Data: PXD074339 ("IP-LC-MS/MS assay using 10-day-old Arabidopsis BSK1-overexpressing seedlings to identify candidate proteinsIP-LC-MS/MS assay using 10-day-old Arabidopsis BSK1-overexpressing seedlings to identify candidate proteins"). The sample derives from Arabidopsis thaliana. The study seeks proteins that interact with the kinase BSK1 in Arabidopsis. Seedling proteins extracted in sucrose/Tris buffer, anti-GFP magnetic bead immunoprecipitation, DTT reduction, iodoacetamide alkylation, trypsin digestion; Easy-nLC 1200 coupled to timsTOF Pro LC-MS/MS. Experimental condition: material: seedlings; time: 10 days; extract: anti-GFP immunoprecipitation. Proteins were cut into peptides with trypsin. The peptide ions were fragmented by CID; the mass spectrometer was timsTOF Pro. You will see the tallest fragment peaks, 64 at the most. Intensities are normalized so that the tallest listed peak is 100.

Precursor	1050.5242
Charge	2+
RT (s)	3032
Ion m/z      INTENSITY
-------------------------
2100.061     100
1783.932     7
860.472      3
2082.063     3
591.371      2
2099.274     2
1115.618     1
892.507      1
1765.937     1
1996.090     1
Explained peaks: 591.371 [y5]; 860.472 [y8]; 1765.937 [y16-H2O]; 1783.932 [y16]
Ranking:
* (+57.02)-VC(+57.02)PSHVLDFQPGDAFVVR: doubtful